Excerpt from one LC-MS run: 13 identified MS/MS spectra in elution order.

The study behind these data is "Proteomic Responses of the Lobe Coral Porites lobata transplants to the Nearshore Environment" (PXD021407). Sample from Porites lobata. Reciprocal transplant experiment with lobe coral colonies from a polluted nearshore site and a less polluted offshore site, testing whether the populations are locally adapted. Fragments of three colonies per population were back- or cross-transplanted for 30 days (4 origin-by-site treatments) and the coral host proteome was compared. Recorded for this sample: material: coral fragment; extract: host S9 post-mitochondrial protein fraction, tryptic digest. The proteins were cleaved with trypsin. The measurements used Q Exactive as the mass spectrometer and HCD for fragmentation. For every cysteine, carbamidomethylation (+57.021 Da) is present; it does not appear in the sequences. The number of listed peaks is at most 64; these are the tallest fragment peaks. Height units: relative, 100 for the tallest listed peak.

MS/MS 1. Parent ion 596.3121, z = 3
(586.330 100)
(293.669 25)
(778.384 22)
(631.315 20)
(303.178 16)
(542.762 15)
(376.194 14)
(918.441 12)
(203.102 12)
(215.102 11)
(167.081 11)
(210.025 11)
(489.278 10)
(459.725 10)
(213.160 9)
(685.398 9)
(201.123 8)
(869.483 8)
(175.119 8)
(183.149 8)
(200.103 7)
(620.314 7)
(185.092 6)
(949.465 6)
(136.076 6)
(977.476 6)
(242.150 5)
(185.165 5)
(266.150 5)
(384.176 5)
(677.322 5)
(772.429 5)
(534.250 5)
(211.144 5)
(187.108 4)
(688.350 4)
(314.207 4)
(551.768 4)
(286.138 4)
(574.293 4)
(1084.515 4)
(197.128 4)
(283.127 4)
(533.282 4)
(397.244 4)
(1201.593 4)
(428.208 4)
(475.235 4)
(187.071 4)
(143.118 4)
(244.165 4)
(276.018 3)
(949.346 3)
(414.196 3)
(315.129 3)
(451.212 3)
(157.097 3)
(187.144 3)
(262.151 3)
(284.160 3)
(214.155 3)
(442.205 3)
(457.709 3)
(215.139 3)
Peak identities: 143.118 is a2 | 157.097 is internal-SP-CO | 167.081 is internal-SP-H2O | 175.119 is y1 | 183.149 is internal-PL-CO | 185.092 is internal-SP | 187.108 is internal-SV | 197.128 is internal-VP | 211.144 is internal-PL | 262.151 is y2 | 266.150 is internal-PSV-H2O | 284.160 is internal-PSV | 293.669 is y6++ | 376.194 is y4 | 397.244 is internal-SVPL | 451.212 is b9-NH3++ | 459.725 is b9++ | 489.278 is y5 | 533.282 is b5 | 542.762 is b11-H2O++ | 551.768 is b11++ | 586.330 is y6 | 620.314 is b6 | 685.398 is y7 | 772.429 is y8 | 869.483 is y9 | 918.441 is b9 | 1084.515 is b11-H2O | 1201.593 is b12
First choice: IGPQHSPSNPSVPLGGSR 99%
Monoisotopic mass: 1785.9122 Da
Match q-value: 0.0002
Probably mixed in: VDAQFGGVDQR/2 at m/z 596.29, with 215.102 is b2 | 286.138 is b3 | 303.178 is y2 | 414.196 is b4 | 574.293 is y5 | 631.315 is y6 | 778.384 is y7 | 977.476 is y9

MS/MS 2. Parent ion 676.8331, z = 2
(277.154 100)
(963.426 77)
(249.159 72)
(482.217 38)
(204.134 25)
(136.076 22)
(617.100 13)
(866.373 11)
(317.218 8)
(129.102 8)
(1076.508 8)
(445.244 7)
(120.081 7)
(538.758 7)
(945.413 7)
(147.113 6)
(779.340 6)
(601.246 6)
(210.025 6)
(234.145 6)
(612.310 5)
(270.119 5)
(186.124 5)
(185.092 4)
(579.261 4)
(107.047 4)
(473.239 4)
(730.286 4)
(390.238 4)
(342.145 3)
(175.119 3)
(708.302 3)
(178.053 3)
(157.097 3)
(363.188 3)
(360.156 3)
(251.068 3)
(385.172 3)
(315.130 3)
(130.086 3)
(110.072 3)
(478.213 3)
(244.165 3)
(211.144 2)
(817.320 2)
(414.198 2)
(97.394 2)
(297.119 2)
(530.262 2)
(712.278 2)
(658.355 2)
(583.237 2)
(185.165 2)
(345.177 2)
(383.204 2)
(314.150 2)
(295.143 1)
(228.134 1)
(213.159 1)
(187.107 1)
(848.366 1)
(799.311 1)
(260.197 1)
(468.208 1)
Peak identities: 129.102 is y1-H2O | 130.086 is y1-NH3 | 136.076 is imm. Y | 147.113 is y1 | 157.097 is internal-PS-CO | 185.092 is internal-PS | 211.144 is internal-IP | 234.145 is y2 | 249.159 is a2 | 277.154 is b2 | 345.177 is y3-H2O | 363.188 is y3 | 385.172 is internal-PSAE | 390.238 is b3 | 478.213 is y4 | 482.217 is y9++ | 538.758 is y10++ | 579.261 is y5 | 601.246 is internal-PSAETD | 708.302 is y6 | 779.340 is y7 | 848.366 is y8-H2O | 866.373 is y8 | 945.413 is y9-H2O | 963.426 is y9 | 1076.508 is y10
First choice: YLIPSAETDESK 99%
Monoisotopic mass: 1351.6507 Da
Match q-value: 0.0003

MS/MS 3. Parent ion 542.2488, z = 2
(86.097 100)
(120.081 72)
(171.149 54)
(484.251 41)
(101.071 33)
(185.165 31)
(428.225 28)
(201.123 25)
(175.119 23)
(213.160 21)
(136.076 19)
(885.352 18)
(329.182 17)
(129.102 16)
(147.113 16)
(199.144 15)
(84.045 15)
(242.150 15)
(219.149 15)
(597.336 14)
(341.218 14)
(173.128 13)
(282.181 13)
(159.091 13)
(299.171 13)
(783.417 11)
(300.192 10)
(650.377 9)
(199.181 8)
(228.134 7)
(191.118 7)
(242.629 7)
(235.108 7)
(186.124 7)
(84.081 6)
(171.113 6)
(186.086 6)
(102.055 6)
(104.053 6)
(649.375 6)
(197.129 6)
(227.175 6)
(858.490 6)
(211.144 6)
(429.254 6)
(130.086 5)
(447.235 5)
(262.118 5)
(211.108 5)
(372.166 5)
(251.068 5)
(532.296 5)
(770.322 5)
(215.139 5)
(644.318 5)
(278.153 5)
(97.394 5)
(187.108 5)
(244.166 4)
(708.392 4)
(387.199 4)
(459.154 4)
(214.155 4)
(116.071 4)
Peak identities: 84.045 is imm. E-H2O | 84.081 is imm. K-NH3 | 102.055 is imm. E | 104.053 is imm. M | 129.102 is y1-H2O | 130.086 is y1-NH3 | 147.113 is y1 | 171.149 is a2 | 199.144 is b2 | 278.153 is y2 | 770.322 is y6 | 885.352 is y7
First choice: VVDMETMMK 90%
Monoisotopic mass: 1082.4810 Da
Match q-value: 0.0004

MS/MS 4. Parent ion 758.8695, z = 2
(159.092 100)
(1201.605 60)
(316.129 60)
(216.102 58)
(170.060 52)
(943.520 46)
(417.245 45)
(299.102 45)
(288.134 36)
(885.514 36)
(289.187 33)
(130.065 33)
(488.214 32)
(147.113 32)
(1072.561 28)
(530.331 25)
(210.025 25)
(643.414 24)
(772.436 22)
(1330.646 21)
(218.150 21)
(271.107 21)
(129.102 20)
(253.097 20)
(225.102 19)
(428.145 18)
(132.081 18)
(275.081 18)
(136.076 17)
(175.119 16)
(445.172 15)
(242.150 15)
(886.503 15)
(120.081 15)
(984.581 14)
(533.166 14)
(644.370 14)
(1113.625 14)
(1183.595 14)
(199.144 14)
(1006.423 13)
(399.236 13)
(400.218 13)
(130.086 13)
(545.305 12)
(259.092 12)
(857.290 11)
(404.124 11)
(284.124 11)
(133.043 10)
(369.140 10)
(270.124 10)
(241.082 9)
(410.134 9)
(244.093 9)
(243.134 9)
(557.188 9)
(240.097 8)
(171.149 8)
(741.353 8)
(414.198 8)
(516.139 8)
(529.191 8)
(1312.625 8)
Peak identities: 129.102 is y1-H2O | 130.086 is y1-NH3 | 147.113 is y1 | 159.092 is imm. W | 218.150 is y2 | 241.082 is internal-EE-H2O | 242.150 is internal-IQ | 243.134 is internal-EL | 244.093 is internal-NE | 259.092 is internal-EE | 288.134 is a2 | 289.187 is y3 | 316.129 is b2 | 399.236 is y4-H2O | 400.218 is y4-NH3 | 414.198 is internal-GNEL | 417.245 is y4 | 445.172 is b3 | 530.331 is y5 | 643.414 is y6 | 857.290 is b7-NH3 | 886.503 is y8 | 943.520 is y9 | 1072.561 is y10 | 1183.595 is y11-H2O | 1201.605 is y11 | 1330.646 is y12
First choice: WEEEGNELIQAAK 99%
Monoisotopic mass: 1515.7205 Da
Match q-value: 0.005
Probably mixed in: CNEEVIQVEQLR/2 at m/z 758.88, with 175.119 is y1 | 275.081 is b2 | 404.124 is b3 | 533.166 is b4 | 545.305 is y4 | 644.370 is y5 | 772.436 is y6 | 885.514 is y7 | 984.581 is y8 | 1113.625 is y9

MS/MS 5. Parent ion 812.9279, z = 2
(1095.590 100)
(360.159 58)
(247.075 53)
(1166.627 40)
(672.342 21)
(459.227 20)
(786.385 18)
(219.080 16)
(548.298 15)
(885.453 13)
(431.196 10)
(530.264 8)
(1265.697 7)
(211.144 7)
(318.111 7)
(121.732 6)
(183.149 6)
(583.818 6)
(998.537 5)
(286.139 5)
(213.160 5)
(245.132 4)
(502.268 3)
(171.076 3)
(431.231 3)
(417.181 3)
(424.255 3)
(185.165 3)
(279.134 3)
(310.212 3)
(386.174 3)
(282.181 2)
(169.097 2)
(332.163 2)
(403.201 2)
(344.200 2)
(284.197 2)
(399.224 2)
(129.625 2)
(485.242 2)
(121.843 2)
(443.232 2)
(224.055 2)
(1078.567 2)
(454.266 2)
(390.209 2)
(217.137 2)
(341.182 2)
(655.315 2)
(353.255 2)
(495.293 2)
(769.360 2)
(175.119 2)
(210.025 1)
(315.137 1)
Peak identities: 169.097 is internal-AP | 175.119 is y1 | 183.149 is internal-PI-CO | 185.165 is internal-LV-CO | 211.144 is internal-PI | 213.160 is internal-LV | 217.137 is internal-ML-CO | 219.080 is a2 | 245.132 is internal-ML | 247.075 is b2 | 282.181 is internal-API | 284.197 is internal-LVA | 310.212 is internal-PIV | 332.163 is a3 | 344.200 is internal-MLV | 360.159 is b3 | 390.209 is y3 | 424.255 is internal-PIVN | 431.231 is a4 | 443.232 is y8++ | 459.227 is b4 | 502.268 is a5 | 530.264 is b5 | 548.298 is y10++ | 583.818 is y11++ | 655.315 is y6-NH3 | 672.342 is y6 | 769.360 is y7-NH3 | 786.385 is y7 | 885.453 is y8 | 998.537 is y9 | 1078.567 is y10-NH3 | 1095.590 is y10 | 1166.627 is y11 | 1265.697 is y12
First choice: DMLVAPIVNPGQTNR 99%
Monoisotopic mass: 1623.8403 Da
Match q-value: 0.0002

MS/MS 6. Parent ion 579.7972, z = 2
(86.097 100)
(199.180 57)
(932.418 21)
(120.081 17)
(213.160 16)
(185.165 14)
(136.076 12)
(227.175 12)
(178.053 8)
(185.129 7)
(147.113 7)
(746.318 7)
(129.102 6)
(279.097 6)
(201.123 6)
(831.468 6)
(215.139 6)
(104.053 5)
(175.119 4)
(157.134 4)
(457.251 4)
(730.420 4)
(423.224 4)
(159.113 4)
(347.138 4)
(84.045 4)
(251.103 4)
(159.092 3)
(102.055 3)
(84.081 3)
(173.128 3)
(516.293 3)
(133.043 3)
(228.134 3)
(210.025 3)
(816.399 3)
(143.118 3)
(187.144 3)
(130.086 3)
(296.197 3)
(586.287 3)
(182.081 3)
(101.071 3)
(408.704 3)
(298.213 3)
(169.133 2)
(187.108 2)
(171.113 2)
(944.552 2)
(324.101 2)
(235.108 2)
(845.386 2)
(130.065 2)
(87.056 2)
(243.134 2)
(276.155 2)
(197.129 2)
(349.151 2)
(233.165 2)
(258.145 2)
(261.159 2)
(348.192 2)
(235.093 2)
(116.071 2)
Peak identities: 84.045 is imm. E-H2O | 84.081 is imm. K-NH3 | 86.097 is imm. L/I | 102.055 is imm. E | 120.081 is imm. F | 129.102 is y1-H2O | 130.086 is y1-NH3 | 133.043 is imm. C(cam) | 136.076 is imm. Y | 147.113 is y1 | 159.113 is internal-SV-CO | 173.128 is internal-IS-CO | 187.108 is internal-SV | 199.180 is a2 | 201.123 is internal-IS | 227.175 is b2 | 258.145 is y2-H2O | 276.155 is y2 | 296.197 is b3-H2O | 324.101 is internal-CY | 347.138 is internal-SVC | 423.224 is y3 | 586.287 is y4 | 746.318 is y5 | 845.386 is y6 | 932.418 is y7
First choice: LISVCYFEK 99%
Monoisotopic mass: 1157.5791 Da
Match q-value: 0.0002

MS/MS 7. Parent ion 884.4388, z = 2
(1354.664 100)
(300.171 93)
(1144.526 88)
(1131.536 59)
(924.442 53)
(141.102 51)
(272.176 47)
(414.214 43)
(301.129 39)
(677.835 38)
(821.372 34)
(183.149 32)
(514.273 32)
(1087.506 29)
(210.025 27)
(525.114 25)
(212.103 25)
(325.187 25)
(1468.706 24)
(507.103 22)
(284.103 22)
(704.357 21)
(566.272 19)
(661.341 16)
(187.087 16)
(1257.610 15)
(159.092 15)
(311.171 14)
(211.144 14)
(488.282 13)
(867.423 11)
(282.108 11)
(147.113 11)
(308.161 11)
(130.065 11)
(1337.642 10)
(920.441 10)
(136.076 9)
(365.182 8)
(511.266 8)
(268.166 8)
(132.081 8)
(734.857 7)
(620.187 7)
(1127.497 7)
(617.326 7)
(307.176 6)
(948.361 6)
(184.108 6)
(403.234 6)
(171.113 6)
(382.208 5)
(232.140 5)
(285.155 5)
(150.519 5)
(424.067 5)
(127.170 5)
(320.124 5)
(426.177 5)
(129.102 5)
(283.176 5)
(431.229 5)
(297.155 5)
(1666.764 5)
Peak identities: 129.102 is y1-H2O | 136.076 is imm. Y | 147.113 is y1 | 159.092 is imm. W | 171.113 is internal-IG | 183.149 is internal-PI-CO | 184.108 is internal-NP-CO | 211.144 is internal-PI | 212.103 is internal-NP | 268.166 is internal-PIG | 272.176 is a2 | 300.171 is b2 | 301.129 is internal-WN | 325.187 is internal-NPI | 382.208 is internal-NPIG | 414.214 is b3 | 431.229 is internal-PIGY | 488.282 is y4 | 511.266 is b4 | 617.326 is y5 | 677.835 is y12++ | 704.357 is y6 | 734.857 is y13++ | 867.423 is y7 | 924.442 is y8 | 1087.506 is y9 | 1127.497 is y10-NH3 | 1144.526 is y10 | 1257.610 is y11 | 1337.642 is y12-NH3 | 1354.664 is y12 | 1468.706 is y13
First choice: IWNPIGYGYSENNLK 99%
Monoisotopic mass: 1766.8628 Da
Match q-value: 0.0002

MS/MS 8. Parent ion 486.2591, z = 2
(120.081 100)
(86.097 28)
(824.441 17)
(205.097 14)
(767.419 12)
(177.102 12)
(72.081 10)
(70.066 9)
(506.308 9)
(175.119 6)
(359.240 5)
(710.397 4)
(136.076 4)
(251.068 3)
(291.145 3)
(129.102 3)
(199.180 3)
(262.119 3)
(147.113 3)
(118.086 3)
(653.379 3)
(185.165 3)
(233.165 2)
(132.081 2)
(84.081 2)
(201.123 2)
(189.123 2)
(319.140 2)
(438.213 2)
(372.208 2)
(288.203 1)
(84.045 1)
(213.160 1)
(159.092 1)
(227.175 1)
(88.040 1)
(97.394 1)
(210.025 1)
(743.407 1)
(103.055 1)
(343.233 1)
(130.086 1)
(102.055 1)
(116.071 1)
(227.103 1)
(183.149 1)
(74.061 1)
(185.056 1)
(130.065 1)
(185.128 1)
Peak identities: 86.097 is imm. L/I | 120.081 is imm. F | 175.119 is y1 | 177.102 is a2 | 185.128 is internal-AI | 205.097 is b2 | 262.119 is b3 | 288.203 is y2 | 291.145 is a4 | 319.140 is b4 | 359.240 is y3 | 506.308 is y4 | 653.379 is y5 | 710.397 is y6 | 767.419 is y7 | 824.441 is y8
First choice: FGGGFFAIR 99%
Monoisotopic mass: 970.5025 Da
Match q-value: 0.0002

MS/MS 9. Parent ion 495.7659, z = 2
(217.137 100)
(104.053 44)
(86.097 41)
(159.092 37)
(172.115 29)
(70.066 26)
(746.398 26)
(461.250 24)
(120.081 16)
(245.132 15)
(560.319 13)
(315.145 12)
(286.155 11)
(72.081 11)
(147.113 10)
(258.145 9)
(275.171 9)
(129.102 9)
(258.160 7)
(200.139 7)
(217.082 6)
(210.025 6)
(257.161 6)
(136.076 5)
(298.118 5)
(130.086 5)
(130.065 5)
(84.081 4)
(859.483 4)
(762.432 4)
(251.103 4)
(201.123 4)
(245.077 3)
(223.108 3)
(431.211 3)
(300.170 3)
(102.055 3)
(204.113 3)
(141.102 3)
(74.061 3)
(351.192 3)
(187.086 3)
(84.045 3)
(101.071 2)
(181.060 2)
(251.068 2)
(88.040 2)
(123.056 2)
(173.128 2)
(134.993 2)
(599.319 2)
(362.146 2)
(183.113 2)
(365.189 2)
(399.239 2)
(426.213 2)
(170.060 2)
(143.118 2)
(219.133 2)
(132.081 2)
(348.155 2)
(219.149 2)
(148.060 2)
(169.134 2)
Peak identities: 72.081 is imm. V | 84.045 is imm. Q-NH3 | 84.081 is imm. K-NH3 | 86.097 is imm. L/I | 101.071 is imm. Q | 104.053 is imm. M | 129.102 is y1-H2O | 130.086 is y1-NH3 | 147.113 is y1 | 159.092 is imm. W | 217.137 is a2 | 245.132 is b2 | 257.161 is y2-H2O | 258.145 is y2-NH3 | 258.160 is internal-WV-CO | 275.171 is y2 | 286.155 is internal-WV | 300.170 is internal-LW | 315.145 is internal-WQ | 365.189 is y5-NH3++ | 399.239 is internal-LWV | 431.211 is b3 | 461.250 is y3 | 560.319 is y4 | 746.398 is y5 | 859.483 is y6
First choice: MLWVWQK 99%
Monoisotopic mass: 989.5157 Da
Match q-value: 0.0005

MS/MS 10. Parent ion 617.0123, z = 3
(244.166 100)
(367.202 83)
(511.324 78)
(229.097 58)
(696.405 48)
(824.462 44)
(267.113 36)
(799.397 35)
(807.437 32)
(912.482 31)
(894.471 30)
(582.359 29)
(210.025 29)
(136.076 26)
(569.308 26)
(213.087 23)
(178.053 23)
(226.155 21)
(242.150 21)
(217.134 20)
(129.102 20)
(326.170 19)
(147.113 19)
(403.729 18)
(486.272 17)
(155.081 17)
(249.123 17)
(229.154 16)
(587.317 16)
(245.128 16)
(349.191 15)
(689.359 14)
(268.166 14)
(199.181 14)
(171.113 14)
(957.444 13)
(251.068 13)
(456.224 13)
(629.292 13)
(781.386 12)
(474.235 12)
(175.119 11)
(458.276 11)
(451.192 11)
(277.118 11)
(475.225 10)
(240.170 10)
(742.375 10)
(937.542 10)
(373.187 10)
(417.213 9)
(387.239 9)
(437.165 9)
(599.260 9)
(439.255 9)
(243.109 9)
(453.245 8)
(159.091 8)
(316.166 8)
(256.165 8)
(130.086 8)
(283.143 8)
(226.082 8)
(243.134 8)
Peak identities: 129.102 is y1-H2O | 130.086 is y1-NH3 | 147.113 is y1 | 155.081 is internal-GP | 171.113 is b2 | 213.087 is internal-PD | 217.134 is internal-PF-CO | 226.155 is y2-H2O | 240.170 is a3 | 242.150 is internal-IQ | 243.109 is internal-QN | 244.166 is y2 | 245.128 is internal-PF | 256.165 is y5++ | 268.166 is b3 | 316.166 is internal-PFA | 326.170 is internal-PDI | 373.187 is internal-GPFA | 417.213 is internal-PFAT | 439.255 is internal-PDII | 458.276 is a5 | 486.272 is b5 | 511.324 is y5 | 569.308 is b6-H2O | 582.359 is y6 | 587.317 is b6 | 629.292 is internal-PFATPD | 696.405 is y7 | 781.386 is b8-H2O | 799.397 is b8 | 807.437 is y8-NH3 | 824.462 is y8 | 894.471 is b9-H2O | 912.482 is b9 | 937.542 is y9
First choice: IGPFATPDIIQNAPGLPK 99%
Monoisotopic mass: 1848.0145 Da
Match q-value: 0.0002

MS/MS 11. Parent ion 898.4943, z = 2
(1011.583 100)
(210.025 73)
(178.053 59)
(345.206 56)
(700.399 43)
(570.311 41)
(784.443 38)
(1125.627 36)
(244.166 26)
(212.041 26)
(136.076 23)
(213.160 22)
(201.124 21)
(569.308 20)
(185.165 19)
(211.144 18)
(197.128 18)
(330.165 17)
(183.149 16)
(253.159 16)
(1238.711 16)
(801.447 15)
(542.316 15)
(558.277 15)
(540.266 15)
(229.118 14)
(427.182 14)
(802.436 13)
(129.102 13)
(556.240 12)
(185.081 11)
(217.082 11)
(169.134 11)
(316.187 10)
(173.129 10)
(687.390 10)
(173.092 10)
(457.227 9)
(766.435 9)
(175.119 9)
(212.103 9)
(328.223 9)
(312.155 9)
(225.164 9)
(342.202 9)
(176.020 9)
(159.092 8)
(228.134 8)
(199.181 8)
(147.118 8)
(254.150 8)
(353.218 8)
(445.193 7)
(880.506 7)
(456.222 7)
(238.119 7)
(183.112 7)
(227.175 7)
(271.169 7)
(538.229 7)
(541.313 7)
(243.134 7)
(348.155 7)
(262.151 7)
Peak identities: 175.119 is y1 | 201.124 is a2 | 229.118 is b2 | 262.151 is y2 | 312.155 is internal-ISE-H2O | 330.165 is internal-ISE | 342.202 is b3 | 445.193 is internal-DISE | 540.266 is b5-H2O | 558.277 is b5 | 700.399 is y6 | 784.443 is y14++ | 801.447 is y7 | 1011.583 is y9 | 1125.627 is y10 | 1238.711 is y11
First choice: LDISELNPLTPEVISR 99%
Monoisotopic mass: 1794.9727 Da
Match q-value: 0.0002

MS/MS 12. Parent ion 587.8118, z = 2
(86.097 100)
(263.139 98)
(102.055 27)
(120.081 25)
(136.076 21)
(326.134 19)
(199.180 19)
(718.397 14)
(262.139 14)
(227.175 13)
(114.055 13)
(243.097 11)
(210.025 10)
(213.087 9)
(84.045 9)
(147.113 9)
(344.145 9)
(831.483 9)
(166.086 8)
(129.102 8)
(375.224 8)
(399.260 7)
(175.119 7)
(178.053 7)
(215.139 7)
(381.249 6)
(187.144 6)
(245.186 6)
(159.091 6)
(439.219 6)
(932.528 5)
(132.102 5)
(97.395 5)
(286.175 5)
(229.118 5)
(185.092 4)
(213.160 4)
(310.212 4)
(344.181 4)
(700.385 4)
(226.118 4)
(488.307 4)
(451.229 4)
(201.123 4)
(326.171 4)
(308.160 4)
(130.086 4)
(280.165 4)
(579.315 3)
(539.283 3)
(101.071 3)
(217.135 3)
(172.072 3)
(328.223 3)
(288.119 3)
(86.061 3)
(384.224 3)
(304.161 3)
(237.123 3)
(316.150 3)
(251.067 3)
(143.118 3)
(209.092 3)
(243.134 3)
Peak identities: 84.045 is imm. E-H2O | 86.061 is a1 | 86.097 is imm. L/I | 102.055 is imm. E | 114.055 is b1 | 129.102 is y1-H2O | 130.086 is y1-NH3 | 147.113 is y1 | 243.097 is b2 | 262.139 is y2 | 286.175 is y5-H2O++ | 310.212 is internal-TLI-H2O | 316.150 is a3 | 326.134 is b3-H2O | 326.171 is internal-ETL-H2O | 328.223 is internal-TLI | 344.145 is b3 | 344.181 is internal-ETL | 375.224 is y3 | 439.219 is b4-H2O | 488.307 is y4 | 700.385 is y6-H2O | 718.397 is y6 | 831.483 is y7 | 932.528 is y8
First choice: (+42.01)-AETLETLIDK 99%
Monoisotopic mass: 1173.6129 Da
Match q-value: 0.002

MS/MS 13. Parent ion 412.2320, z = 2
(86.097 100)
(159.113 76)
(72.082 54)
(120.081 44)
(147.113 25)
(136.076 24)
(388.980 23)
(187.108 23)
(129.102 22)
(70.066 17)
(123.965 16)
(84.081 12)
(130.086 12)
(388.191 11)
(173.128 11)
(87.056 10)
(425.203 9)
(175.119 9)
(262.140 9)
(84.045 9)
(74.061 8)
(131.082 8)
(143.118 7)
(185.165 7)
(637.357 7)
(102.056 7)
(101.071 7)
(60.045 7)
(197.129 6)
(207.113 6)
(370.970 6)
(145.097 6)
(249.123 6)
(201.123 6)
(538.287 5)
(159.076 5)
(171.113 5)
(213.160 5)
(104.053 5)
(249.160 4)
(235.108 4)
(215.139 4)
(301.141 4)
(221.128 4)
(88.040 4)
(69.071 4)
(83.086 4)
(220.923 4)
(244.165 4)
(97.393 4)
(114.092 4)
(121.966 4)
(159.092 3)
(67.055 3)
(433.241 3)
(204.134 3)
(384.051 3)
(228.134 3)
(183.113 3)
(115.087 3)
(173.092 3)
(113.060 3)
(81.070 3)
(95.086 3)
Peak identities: 60.045 is a1 | 72.082 is imm. V | 84.081 is imm. K-NH3 | 86.097 is imm. L/I | 88.040 is imm. D | 129.102 is y1-H2O | 130.086 is y1-NH3 | 136.076 is imm. Y | 147.113 is y1 | 159.113 is a2 | 185.165 is internal-VL-CO | 187.108 is b2 | 213.160 is internal-VL | 262.140 is y2 | 425.203 is y3 | 538.287 is y4 | 637.357 is y5
First choice: SVVLYDK 98%
Monoisotopic mass: 822.4487 Da
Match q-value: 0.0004